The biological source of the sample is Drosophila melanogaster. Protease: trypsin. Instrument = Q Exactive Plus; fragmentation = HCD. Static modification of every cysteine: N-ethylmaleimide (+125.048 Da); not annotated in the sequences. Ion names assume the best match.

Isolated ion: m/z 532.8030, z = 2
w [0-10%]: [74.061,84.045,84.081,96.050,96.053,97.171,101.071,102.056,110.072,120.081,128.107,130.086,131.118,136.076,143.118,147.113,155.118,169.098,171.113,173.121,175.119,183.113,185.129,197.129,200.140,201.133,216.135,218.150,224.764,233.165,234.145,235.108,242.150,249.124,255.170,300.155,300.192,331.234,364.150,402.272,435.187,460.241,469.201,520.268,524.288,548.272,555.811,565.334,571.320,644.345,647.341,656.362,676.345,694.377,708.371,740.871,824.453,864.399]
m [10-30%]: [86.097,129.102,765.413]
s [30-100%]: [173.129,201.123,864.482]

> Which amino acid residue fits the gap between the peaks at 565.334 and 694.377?
Between the peaks lies a gap of 129.043, matching glutamate (E), for which the residue mass is 129.043.

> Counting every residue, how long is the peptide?
The peptide is 10 residues long.

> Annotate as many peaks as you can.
{"y1": 147.113, "y2": 218.150, "y3": 331.234, "y4": 402.272, "y5": 565.334, "y6": 694.377, "y7": 765.413, "y8": 864.482, "b2": 201.123, "b3": 300.192, "y1-H2O": 129.102, "y1-NH3": 130.086, "y2-H2O": 200.140, "b2-H2O": 183.113, "a1": 74.061, "a2": 173.129, "p-NH3(2+)": 524.288, "VA-CO internal": 143.118, "VA internal": 171.113, "AI internal": 185.129, "YA internal": 235.108, "VAE internal": 300.155, "AEY internal": 364.150, "AEYA internal": 435.187, "E-H2O immonium": 84.045, "K-NH3 immonium": 84.081, "L/I immonium": 86.097, "E immonium": 102.056, "Y immonium": 136.076}

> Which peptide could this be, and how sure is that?
TVVAEYAIAK
P(correct): 0.99

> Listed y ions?
y1, y2, y3, y4, y5, y6, y7 and y8.

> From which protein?
RNA helicase (Mtr4, Q9Y134), residues 180 to 189.

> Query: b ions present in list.
b2 and b3.

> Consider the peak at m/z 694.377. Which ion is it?
m/z 694.377, ion y6, the last 6 residues (EYAIAK), charge 1+.